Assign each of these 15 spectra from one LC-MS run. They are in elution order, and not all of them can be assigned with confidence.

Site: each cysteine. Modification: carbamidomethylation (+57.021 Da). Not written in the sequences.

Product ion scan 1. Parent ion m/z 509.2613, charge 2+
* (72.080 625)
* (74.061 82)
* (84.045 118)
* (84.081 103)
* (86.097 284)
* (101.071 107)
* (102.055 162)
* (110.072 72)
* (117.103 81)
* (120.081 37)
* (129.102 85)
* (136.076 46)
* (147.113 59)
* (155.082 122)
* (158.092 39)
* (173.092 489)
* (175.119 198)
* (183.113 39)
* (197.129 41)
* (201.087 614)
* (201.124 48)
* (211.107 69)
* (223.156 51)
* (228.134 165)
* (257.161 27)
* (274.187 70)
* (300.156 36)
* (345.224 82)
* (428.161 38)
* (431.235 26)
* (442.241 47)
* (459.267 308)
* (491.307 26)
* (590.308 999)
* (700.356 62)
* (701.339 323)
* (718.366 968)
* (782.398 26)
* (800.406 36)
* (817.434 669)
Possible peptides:
- AEVQMNAVR | almost certain, 99%
Peak identities:
| m/z | ion |
|---|---|
| 590.308 | y5 |
| 718.366 | y6 |
| 817.434 | y7 |
| 72.080 | Imm-V |
| 201.087 | b2 |
| 173.092 | a2 |
| 701.339 | y6-NH3 |
| 459.267 | y4 |
| 175.119 | y1 |
| 228.134 | int VQ |
| 102.055 | Imm-E |
| 84.045 | Imm-E-H2O |
| 101.071 | Imm-Q |
| 345.224 | y3 |
| 274.187 | y2 |
| 442.241 | y4-NH3 |
| 158.092 | y1-NH3 |
| 800.406 | y7-NH3 |
| 300.156 | b3 |
| 257.161 | y2-NH3 |

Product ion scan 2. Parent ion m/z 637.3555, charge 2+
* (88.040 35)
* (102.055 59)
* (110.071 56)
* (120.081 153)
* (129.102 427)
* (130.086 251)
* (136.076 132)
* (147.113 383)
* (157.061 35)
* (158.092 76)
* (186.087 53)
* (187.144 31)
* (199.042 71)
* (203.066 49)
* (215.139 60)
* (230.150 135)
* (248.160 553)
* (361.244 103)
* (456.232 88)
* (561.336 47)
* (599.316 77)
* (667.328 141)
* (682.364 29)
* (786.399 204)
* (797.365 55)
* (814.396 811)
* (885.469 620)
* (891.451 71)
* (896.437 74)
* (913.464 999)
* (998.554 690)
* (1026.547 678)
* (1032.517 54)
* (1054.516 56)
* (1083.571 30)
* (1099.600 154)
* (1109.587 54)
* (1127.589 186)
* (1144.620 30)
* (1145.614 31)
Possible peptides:
- NANRPNFVITK | almost certain, 99%
Peak identities:
| m/z | ion |
|---|---|
| 913.464 | b8 |
| 814.396 | b7 |
| 998.554 | a9 |
| 1026.547 | b9 |
| 885.469 | a8 |
| 248.160 | y2 |
| 129.102 | y1-H2O |
| 147.113 | y1 |
| 130.086 | y1-NH3 |
| 786.399 | a7 |
| 1127.589 | b10 |
| 1099.600 | a10 |
| 120.081 | Imm-F |
| 667.328 | b6 |
| 230.150 | y2-H2O |
| 361.244 | y3 |
| 456.232 | b4 |
| 158.092 | a2 |
| 896.437 | b8-NH3 |
| 215.139 | int IT |
| 797.365 | b7-NH3 |
| 1109.587 | b10-H2O |
| 186.087 | b2 |
| 187.144 | int IT-CO |

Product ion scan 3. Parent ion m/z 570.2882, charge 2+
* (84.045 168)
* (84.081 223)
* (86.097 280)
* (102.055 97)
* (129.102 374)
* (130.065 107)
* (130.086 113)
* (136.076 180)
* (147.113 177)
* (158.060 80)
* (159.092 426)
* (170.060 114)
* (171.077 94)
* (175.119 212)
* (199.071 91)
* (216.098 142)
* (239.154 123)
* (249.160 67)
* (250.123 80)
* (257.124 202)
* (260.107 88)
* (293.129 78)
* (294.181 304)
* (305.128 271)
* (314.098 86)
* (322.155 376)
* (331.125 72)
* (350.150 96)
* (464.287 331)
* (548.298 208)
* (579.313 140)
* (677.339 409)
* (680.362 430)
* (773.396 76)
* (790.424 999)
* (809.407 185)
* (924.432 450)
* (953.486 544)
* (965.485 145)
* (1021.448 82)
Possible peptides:
- WYLENMKR | almost certain, 99%
Peak identities:
| m/z | ion |
|---|---|
| 790.424 | y6 |
| 953.486 | y7 |
| 159.092 | Imm-W |
| 677.339 | y5 |
| 322.155 | a2 |
| 86.097 | Imm-L/I |
| 84.081 | Imm-K-NH3 |
| 175.119 | y1 |
| 548.298 | y4 |
| 136.076 | Imm-Y |
| 84.045 | Imm-E-H2O |
| 102.055 | Imm-E |
| 350.150 | b2 |
| 773.396 | y6-NH3 |
Probably co-isolated: TNDETDGLFK/2 at m/z 570.26, with y1 147.113, b2 216.098, y2 294.181, b3 331.125, y4 464.287, y5 579.313, y6 680.362, y7 809.407, y8 924.432

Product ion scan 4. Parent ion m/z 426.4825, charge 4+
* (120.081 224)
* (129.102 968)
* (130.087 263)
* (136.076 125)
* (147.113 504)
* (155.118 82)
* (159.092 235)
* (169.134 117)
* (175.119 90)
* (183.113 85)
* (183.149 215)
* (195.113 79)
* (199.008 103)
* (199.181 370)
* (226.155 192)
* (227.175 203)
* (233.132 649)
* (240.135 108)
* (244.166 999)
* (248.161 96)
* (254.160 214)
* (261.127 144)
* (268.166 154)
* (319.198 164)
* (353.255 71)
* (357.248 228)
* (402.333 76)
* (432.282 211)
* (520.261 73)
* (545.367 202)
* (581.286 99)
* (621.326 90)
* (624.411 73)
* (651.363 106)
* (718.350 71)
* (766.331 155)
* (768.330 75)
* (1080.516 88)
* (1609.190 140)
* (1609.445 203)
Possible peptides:
- GCLHLHSTGVGNILPK | highly likely, 90%
Peak identities:
| m/z | ion |
|---|---|
| 244.166 | y2 |
| 129.102 | y1-H2O |
| 147.113 | y1 |
| 130.087 | y1-NH3 |
| 357.248 | y3 |
| 226.155 | y2-H2O |
| 581.286 | b5 |
| 718.350 | b6 |

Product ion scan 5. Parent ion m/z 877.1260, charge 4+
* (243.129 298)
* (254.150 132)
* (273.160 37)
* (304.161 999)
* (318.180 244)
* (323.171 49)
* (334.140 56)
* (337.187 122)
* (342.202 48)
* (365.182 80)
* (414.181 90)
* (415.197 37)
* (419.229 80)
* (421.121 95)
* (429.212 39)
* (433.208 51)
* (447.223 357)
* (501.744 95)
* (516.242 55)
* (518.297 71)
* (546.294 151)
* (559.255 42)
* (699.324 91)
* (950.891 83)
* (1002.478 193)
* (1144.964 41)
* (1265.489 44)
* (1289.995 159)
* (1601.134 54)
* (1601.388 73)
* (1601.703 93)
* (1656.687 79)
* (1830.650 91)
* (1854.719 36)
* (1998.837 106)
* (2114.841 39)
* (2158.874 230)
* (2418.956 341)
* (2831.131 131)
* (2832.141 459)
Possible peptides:
- GFIEVQPGVCMECVQDNCHQDAVCRPDER | highly likely, 90%
Peak identities:
| m/z | ion |
|---|---|
| 304.161 | y2 |
| 2832.141 | y23 |
| 447.223 | b4 |
| 2418.956 | y19 |
| 318.180 | b3 |
| 2158.874 | y17 |
| 1002.478 | y8 |
| 1289.995 | y20^2 |
| 546.294 | b5 |
| 254.150 | int PGV |
| 1998.837 | y16 |
| 501.744 | y8^2 |
| 421.121 | int CME |
| 414.181 | int PGVC |
| 419.229 | a4 |
| 1656.687 | y13 |
| 518.297 | a5 |
| 516.242 | y4 |
| 342.202 | int IEV |
| 559.255 | y9^2 |
| 429.212 | b4-H2O |

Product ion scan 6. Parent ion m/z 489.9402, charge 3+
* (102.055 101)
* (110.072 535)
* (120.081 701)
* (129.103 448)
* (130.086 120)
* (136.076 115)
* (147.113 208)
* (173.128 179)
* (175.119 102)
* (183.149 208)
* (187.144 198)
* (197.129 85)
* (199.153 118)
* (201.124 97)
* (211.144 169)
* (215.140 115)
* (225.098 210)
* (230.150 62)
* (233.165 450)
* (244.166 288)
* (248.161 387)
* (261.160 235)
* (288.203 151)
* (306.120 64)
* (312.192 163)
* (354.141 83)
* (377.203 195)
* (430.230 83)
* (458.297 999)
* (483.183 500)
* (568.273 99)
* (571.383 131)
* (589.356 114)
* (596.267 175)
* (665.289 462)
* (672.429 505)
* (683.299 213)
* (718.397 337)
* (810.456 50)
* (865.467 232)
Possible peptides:
- HSEELSLTLPITK | almost certain, 99%
Peak identities:
| m/z | ion |
|---|---|
| 458.297 | y4 |
| 110.072 | Imm-H |
| 672.429 | y6 |
| 483.183 | b4 |
| 665.289 | b6-H2O |
| 129.103 | y1-H2O |
| 248.161 | y2 |
| 683.299 | b6 |
| 225.098 | b2 |
| 183.149 | int LP-CO |
| 147.113 | y1 |
| 187.144 | int LT-CO |
| 173.128 | int LS-CO |
| 596.267 | b5 |
| 211.144 | int LP |
| 312.192 | int TLP |
| 571.383 | y5 |
| 130.086 | y1-NH3 |
| 215.140 | int LT |
| 102.055 | Imm-E |
| 568.273 | a5 |
| 201.124 | int LS |
| 197.129 | int LT-H2O |
| 354.141 | b3 |
| 230.150 | y2-H2O |

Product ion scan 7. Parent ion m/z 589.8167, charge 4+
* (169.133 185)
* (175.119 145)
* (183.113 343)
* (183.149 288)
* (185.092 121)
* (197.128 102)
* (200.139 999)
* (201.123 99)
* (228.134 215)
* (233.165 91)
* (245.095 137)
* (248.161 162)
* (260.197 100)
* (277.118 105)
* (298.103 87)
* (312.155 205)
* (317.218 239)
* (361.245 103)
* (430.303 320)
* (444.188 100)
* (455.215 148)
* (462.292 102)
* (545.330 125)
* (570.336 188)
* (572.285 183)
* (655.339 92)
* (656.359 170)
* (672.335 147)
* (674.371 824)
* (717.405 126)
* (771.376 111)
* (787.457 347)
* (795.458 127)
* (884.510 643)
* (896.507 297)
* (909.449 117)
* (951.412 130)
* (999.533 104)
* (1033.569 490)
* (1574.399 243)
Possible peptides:
- QGEFKVEAGKSPVDPIEDLGLK | highly likely, 90%
Peak identities:
| m/z | ion |
|---|---|
| 674.371 | y6 |
| 884.510 | y8 |
| 787.457 | y7 |
| 430.303 | y4 |
| 317.218 | y3 |
| 312.155 | int PVD |
| 572.285 | b5-H2O |
| 656.359 | y6-H2O |
| 455.215 | int DPIE |
| 672.335 | b6-NH3 |
| 545.330 | y5 |
| 999.533 | y9 |
| 260.197 | y2 |
| 444.188 | b4-H2O |
| 298.103 | b3-NH3 |

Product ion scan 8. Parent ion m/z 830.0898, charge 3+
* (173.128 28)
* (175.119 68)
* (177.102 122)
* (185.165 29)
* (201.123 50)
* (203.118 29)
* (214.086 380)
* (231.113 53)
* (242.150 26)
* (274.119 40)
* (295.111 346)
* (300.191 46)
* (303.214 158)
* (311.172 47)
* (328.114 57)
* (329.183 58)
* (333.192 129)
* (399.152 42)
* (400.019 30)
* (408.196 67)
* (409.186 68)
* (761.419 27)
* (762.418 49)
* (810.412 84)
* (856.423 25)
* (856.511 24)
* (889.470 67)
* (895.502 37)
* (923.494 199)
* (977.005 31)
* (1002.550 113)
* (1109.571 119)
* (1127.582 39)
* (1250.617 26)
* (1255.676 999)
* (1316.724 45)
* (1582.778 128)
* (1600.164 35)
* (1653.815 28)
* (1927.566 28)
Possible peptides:
- FM(+15.99)IQSIVAPDDPRPTTEQLWK | highly likely, 90%
Peak identities:
| m/z | ion |
|---|---|
| 1255.676 | y10 |
| 295.111 | b2 |
| 333.192 | y2 |
| 1582.778 | y13 |
| 408.196 | b3 |
| 329.183 | int IQS |
| 328.114 | int PDD |
| 231.113 | b2-CH4SO |
| 201.123 | int SI |
| 311.172 | int IQS-H2O |
| 300.191 | int SIV |
| 399.152 | int APDD |
| 977.005 | y17^2 |
| 173.128 | int SI-CO |
| 1653.815 | y14 |
| 242.150 | int IQ |

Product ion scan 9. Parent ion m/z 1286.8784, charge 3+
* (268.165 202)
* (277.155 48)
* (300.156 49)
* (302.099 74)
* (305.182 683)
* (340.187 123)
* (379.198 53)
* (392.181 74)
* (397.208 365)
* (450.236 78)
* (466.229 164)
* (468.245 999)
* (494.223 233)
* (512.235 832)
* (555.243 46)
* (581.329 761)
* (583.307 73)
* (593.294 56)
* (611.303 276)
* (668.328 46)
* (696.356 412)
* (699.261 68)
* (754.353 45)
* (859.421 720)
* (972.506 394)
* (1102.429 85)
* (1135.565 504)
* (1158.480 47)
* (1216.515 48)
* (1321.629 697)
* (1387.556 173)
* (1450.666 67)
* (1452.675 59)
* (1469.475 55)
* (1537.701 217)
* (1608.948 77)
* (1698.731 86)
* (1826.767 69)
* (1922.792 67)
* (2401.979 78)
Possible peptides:
- LEPLGEDVGCGGCLGDKCDECSEGEYIYDIYTGK | highly likely, 90%
Peak identities:
| m/z | ion |
|---|---|
| 468.245 | y4 |
| 512.235 | int PLGED |
| 581.329 | y5 |
| 859.421 | y7 |
| 1321.629 | y11 |
| 305.182 | y3 |
| 1135.565 | y9 |
| 696.356 | y6 |
| 972.506 | y8 |
| 397.208 | int EPLG |
| 611.303 | int PLGEDV |
| 1537.701 | y13 |
| 268.165 | int PLG |
| 340.187 | b3 |
| 450.236 | y4-H2O |
| 2401.979 | y20 |
| 302.099 | int GED |
| 392.181 | int IYD |
| 1826.767 | y15 |
| 1450.666 | y12 |
| 300.156 | int LGE |
| 277.155 | int YI |
| 555.243 | int YIYD |
| 754.353 | b7 |

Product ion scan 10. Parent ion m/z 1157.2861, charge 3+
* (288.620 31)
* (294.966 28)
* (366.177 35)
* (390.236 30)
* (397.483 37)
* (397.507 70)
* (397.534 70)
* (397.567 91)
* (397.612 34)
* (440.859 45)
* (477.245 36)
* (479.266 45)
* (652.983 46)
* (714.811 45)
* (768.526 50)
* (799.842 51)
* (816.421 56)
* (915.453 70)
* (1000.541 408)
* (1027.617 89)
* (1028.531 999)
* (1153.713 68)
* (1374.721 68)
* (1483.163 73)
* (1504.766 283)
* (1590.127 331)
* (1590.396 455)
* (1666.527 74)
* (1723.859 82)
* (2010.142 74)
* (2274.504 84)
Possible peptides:
- RITETNEALPPPANPGPGGLLEMSPGGTVILSVGK | about even, 60%
Peak identities:
| m/z | ion |
|---|---|
| 1028.531 | b9 |
| 1000.541 | a9 |
| 1504.766 | b14 |
| 1027.617 | y11 |
| 915.453 | b8 |
| 1374.721 | y14 |
| 477.245 | int PPPAN |
| 366.177 | int NPGP |
| 390.236 | y4 |

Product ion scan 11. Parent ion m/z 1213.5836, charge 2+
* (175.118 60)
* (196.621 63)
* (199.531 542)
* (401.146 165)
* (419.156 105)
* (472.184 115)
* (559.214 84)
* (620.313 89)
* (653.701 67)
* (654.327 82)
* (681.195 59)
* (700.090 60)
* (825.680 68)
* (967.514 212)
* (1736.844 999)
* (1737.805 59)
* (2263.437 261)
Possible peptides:
- (-17.03)-QYGSASIPVADWSNPHITTGWR | about even, 60%
Peak identities:
| m/z | ion |
|---|---|
| 1736.844 | y15 |
| 967.514 | y8 |
| 401.146 | b4-H2O |
| 472.184 | b5-H2O |
| 419.156 | b4 |
| 620.313 | y5 |
| 559.214 | b6-H2O |
| 175.118 | y1 |

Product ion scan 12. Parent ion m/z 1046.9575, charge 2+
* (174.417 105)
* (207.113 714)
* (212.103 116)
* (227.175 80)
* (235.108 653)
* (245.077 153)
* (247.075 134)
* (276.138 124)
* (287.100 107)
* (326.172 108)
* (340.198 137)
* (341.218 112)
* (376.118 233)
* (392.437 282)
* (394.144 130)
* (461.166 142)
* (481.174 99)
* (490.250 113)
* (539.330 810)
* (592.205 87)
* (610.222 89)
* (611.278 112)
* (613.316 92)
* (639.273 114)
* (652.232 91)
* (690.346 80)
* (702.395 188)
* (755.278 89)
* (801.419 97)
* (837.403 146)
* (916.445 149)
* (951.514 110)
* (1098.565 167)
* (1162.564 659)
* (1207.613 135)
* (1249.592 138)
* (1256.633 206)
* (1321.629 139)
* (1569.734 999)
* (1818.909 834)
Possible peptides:
- SFMDEYASPLDSLM(+15.99)KDVE | highly likely, 90%
Peak identities:
| m/z | ion |
|---|---|
| 207.113 | a2 |
| 1162.564 | y10 |
| 235.108 | b2 |
| 376.118 | int MDE |
| 1256.633 | y12-CH4SO |
| 1098.565 | y10-CH4SO |
| 837.403 | y7 |
| 1249.592 | y11 |
| 394.144 | int FMD |
| 490.250 | y4 |
| 326.172 | int PLD |
| 481.174 | b4 |
| 610.222 | b5 |
| 592.205 | b5-H2O |

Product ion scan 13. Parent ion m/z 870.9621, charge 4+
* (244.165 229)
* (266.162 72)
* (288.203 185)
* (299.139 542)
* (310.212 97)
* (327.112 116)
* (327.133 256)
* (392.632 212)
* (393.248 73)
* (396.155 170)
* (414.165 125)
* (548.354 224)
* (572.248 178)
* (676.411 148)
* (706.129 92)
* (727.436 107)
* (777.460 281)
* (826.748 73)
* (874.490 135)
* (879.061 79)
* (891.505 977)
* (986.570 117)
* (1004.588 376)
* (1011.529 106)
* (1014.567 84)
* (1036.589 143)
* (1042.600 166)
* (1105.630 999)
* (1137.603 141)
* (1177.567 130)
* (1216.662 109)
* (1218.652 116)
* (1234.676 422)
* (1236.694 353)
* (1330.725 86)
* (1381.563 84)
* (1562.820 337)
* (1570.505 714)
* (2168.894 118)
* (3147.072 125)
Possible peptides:
- YYSLQVQVRPSQIPSCLNLETLNTQFILR | highly likely, 90%
Peak identities:
| m/z | ion |
|---|---|
| 1105.630 | y9 |
| 891.505 | y7 |
| 299.139 | a2 |
| 1004.588 | y8 |
| 1562.820 | b13 |
| 777.460 | y6 |
| 327.133 | b2 |
| 548.354 | y4 |
| 288.203 | y2 |
| 572.248 | int PSCLN |
| 396.155 | b3-H2O |
| 676.411 | y5 |
| 1137.603 | b9 |
| 414.165 | b3 |
| 986.570 | y8-H2O |
| 1330.725 | y11-NH3 |

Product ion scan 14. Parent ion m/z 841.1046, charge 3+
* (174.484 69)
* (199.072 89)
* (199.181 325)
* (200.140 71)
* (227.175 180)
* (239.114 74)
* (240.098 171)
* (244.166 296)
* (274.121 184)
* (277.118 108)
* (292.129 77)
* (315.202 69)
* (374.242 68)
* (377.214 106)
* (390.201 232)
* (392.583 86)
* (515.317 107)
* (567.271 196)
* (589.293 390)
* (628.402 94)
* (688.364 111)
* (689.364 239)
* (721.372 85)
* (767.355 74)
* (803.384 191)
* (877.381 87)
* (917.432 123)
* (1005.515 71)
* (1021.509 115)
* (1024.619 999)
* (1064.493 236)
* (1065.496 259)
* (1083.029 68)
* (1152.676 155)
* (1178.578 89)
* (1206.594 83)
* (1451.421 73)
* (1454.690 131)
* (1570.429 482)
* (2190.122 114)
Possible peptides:
- ESLSGETVFYQQQPWLLLSAPK | highly likely, 90%
Peak identities:
| m/z | ion |
|---|---|
| 1024.619 | y9 |
| 244.166 | y2 |
| 803.384 | b8 |
| 1152.676 | y10 |
| 515.317 | y5 |
| 628.402 | y6 |
| 199.072 | b2-H2O |
| 315.202 | y3 |
Probably co-isolated: IIFELFNDVPDTTR/2 at m/z 840.44, with b2 227.175, b3 374.242, y3 377.214, y5 589.293, y6 688.364, y8 917.432, y9 1064.493

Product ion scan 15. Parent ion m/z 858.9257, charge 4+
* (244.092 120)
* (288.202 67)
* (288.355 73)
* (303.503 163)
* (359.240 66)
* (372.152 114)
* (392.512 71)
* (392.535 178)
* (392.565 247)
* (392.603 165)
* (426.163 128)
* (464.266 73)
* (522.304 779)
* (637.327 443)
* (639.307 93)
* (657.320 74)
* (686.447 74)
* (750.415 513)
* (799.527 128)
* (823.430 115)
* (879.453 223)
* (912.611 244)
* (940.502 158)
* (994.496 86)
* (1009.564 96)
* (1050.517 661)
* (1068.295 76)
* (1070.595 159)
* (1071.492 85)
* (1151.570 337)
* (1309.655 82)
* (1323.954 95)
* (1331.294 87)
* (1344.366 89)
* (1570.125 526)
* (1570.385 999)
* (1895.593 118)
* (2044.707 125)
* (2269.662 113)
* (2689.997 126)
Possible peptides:
- TIQDQALAVLLAWREENGDSATGNELDYALR | highly likely, 90%
Peak identities:
| m/z | ion |
|---|---|
| 522.304 | y4 |
| 1050.517 | y9 |
| 750.415 | y6 |
| 637.327 | y5 |
| 1151.570 | y10 |
| 879.453 | y7 |
| 940.502 | b9 |
| 244.092 | int QD |
| 823.430 | b8-H2O |
| 372.152 | int QDQ |
| 639.307 | b6-H2O |
| 1309.655 | y12 |
| 657.320 | b6 |
| 288.202 | y2 |
| 359.240 | y3 |

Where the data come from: Taxonomy: Schistosoma mansoni. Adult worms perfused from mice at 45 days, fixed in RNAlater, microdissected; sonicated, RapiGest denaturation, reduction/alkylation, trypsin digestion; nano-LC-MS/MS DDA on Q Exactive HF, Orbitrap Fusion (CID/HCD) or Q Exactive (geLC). Sample conditions: material: esophageal fragment; time: adult, 45 days after mouse infection. Enzyme used for proteolysis: trypsin.